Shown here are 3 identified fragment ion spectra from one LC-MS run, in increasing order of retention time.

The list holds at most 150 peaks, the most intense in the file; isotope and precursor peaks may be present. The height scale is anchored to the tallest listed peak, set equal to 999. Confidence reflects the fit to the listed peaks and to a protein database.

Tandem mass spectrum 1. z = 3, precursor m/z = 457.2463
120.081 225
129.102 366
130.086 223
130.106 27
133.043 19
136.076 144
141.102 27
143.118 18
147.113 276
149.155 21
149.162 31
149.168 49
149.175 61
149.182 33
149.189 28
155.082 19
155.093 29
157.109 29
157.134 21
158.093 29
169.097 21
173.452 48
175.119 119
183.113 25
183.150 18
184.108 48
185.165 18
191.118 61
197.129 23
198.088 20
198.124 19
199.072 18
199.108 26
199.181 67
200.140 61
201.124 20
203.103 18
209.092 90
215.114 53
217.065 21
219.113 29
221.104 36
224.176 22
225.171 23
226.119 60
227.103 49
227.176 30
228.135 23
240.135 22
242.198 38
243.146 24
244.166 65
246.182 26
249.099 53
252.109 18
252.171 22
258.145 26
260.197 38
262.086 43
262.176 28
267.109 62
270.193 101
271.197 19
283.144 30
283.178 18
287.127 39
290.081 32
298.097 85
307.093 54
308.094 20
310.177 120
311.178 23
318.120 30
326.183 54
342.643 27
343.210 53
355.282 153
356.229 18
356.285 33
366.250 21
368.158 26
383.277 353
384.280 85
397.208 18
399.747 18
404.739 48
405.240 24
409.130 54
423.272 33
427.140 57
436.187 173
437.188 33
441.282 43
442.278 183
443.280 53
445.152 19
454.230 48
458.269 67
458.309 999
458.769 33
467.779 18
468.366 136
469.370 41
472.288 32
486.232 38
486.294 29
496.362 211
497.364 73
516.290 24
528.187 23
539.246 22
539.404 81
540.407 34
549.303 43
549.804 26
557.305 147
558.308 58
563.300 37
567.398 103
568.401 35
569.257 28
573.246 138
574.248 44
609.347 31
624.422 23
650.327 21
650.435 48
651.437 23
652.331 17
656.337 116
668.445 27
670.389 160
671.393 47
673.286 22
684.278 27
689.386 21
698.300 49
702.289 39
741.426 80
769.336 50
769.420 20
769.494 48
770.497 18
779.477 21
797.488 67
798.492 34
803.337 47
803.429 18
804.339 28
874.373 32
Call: RIIIATEHC[+57.0215]EK (99%)
Molecular formula: C58H100N18O18S | Cleavages seen: 8 of 10 | Precursor neutral mass: 1368.717 Da
Matched peaks: 129.102 [y1-H2O] | 383.277 [b3] | 147.113 [y1] | 130.086 [y1-NH3] | 496.362 [b4] | 436.187 [y3] | 355.282 [a3] | 573.246 [y4] | 468.366 [a4] | 567.398 [b5] | 270.193 [b2] | 384.280 [b3 iso1] | 539.404 [a5] | 497.364 [b4 iso1] | 797.488 [b7] | 427.140 [int EHC[+57.0215]] | 409.130 [int EHC[+57.0215]-H2O] | 769.494 [a7] | 650.435 [b6-H2O] | 803.337 [y6] | 574.248 [y4 iso1] | 469.370 [a4 iso1] | 287.127 [y4++] | 702.289 [y5] | 242.198 [a2] | 568.401 [b5 iso1] | 540.407 [a5 iso1] | 798.492 [b7 iso1] | 437.188 [y3 iso1] | 356.285 [a3 iso1] | 874.373 [y7] | 804.339 [y6 iso1] | 130.106 [y1-H2O iso1] | 668.445 [b6] | 342.643 [y5-H2O++] | 684.278 [y5-H2O] | 258.145 [y2-H2O] | 368.158 [int TEH] | 651.437 [b6-H2O iso1] | 528.187 [int TEHC[+57.0215]] | 366.250 [b3-NH3] | 779.477 [b7-H2O] | 133.043 [C(cam) immonium] | 271.197 [b2 iso1] | 770.497 [a7 iso1] | 467.779 [b8++]

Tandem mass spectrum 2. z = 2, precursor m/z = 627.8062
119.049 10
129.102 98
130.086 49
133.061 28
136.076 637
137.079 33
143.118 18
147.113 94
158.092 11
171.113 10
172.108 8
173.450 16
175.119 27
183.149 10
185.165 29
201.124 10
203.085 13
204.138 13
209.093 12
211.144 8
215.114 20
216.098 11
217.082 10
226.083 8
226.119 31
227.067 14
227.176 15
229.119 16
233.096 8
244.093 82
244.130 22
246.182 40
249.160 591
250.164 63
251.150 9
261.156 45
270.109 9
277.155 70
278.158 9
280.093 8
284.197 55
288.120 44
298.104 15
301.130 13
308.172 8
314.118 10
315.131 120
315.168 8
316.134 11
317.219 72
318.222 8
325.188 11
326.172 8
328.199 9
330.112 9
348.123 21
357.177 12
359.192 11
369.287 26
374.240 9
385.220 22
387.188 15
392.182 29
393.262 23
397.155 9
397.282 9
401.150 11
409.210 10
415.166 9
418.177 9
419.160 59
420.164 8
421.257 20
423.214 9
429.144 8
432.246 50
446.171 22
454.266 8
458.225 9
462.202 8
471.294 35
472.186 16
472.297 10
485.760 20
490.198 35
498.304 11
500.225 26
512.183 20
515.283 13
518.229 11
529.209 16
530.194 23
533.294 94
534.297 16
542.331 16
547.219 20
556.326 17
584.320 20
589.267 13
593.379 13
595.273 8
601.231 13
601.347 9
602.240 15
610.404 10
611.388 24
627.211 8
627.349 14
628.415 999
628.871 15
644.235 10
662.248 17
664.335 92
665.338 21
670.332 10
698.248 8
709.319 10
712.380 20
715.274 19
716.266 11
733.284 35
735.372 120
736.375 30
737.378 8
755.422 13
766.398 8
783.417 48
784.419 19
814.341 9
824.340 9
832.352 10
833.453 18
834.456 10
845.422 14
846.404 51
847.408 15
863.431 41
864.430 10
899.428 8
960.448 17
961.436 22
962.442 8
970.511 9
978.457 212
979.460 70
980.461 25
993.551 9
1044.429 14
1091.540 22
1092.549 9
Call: YIDQAMTDAVK (99%)
Molecular formula: C54H87N13O19S | Cleavages seen: 10 of 10 | Precursor neutral mass: 1253.598 Da
Matched peaks: 136.076 [Y immonium] | 249.160 [a2] | 978.457 [y9] | 735.372 [y7] | 315.131 [int DQA] | 129.102 [y1-H2O] | 147.113 [y1] | 533.294 [y5] | 664.335 [y6] | 244.093 [int DQ] | 317.219 [y3] | 277.155 [b2] | 979.460 [y9 iso1] | 250.164 [a2 iso1] | 419.160 [int AMTD] | 846.404 [y8-NH3] | 432.246 [y4] | 130.086 [y1-NH3] | 288.120 [int TDA] | 863.431 [y8] | 246.182 [y2] | 137.079 [Y immonium iso1] | 736.375 [y7 iso1] | 392.182 [b3] | 980.461 [y9 iso2] | 961.436 [y9-NH3] | 1091.540 [y10] | 446.171 [int DQAM] | 348.123 [int MTD] | 665.338 [y6 iso1] | 960.448 [y9-H2O] | 534.297 [y5 iso1] | 229.119 [int ID] | 387.188 [int TDAV] | 847.408 [y8-NH3 iso1] | 845.422 [y8-H2O] | 515.283 [y5-H2O] | 203.085 [int AM] | 357.177 [int IDQ] | 316.134 [int DQA iso1] | 216.098 [int DQ-CO] | 201.124 [int ID-CO] | 217.082 [int TD] | 864.430 [y8 iso1] | 1092.549 [y10 iso1] | 278.158 [b2 iso1] | 330.112 [int MTD-H2O] | 423.214 [y8-H2O++] | 270.109 [int TDA-H2O] | 962.442 [y9-NH3 iso1] | 233.096 [int MT] | 318.222 [y3 iso1] | 420.164 [int AMTD iso1] | 737.378 [y7 iso2]
Likely interfering peptide: LGLHYQAPLNK, charge 2, m/z 627.35; its peaks: 171.113 [b2] | 261.156 [y2] | 284.197 [b3] | 374.240 [y3] | 421.257 [b4] | 471.294 [y4] | 542.331 [y5] | 584.320 [b5] | 712.380 [b6] | 783.417 [b7] | 833.453 [y7] | 970.511 [y8] | 993.551 [b9]

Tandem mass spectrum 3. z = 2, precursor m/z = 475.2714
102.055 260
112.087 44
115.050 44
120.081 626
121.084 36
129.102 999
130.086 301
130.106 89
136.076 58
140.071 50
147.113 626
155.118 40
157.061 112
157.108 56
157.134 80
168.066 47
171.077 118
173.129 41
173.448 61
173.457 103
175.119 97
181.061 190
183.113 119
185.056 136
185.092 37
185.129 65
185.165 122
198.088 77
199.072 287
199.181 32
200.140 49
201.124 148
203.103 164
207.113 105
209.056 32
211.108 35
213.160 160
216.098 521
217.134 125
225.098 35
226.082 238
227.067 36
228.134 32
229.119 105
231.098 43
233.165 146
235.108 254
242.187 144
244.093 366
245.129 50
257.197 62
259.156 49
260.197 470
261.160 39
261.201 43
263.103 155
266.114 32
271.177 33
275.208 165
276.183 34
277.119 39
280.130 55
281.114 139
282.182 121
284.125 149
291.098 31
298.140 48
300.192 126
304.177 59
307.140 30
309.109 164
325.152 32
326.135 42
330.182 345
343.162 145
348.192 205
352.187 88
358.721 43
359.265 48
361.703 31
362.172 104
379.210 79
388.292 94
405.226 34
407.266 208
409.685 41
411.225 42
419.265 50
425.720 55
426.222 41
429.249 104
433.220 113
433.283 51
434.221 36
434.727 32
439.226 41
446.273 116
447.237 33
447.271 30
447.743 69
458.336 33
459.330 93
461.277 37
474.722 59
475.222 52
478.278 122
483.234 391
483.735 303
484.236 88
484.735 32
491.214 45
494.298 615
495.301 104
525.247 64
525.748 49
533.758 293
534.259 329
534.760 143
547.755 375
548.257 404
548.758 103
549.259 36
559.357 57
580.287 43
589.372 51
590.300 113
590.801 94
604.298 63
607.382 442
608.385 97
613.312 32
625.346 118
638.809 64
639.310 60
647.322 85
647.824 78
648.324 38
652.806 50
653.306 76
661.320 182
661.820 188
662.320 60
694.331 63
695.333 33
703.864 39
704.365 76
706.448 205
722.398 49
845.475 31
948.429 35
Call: NEVISFIK (99%)
Molecular formula: C44H72N10O13 | Cleavages seen: 6 of 7 | Precursor neutral mass: 948.528 Da
Matched peaks: 129.102 [y1-H2O] | 147.113 [y1] | 120.081 [F immonium] | 494.298 [y4] | 216.098 [a2] | 260.197 [y2] | 607.382 [y5] | 244.093 [b2] | 330.182 [int ISF-H2O] | 130.086 [y1-NH3] | 102.055 [E immonium] | 226.082 [b2-H2O] | 407.266 [y3] | 706.448 [y6] | 348.192 [int ISF] | 343.162 [b3] | 242.187 [y2-H2O] | 300.192 [int VIS] | 282.182 [int VIS-H2O] | 495.301 [y4 iso1] | 608.385 [y5 iso1] | 130.106 [y1-H2O iso1] | 589.372 [y5-H2O] | 261.201 [y2 iso1] | 326.135 [b3-NH3] | 461.277 [int ISFI] | 121.084 [F immonium iso1] | 227.067 [b2-NH3] | 325.152 [b3-H2O]

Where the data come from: Sample source (organism): Fusobacterium nucleatum subsp. nucleatum ATCC 23726. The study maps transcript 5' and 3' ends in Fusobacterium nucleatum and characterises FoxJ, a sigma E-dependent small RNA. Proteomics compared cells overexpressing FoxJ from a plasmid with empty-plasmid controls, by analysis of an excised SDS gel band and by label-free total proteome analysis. Conditions of this sample: strain: ATCC 23726; material: cells; genome: NZ_CP028109.1. The digesting enzyme was trypsin. Fragment spectra were generated by HCD and measured on Orbitrap Fusion.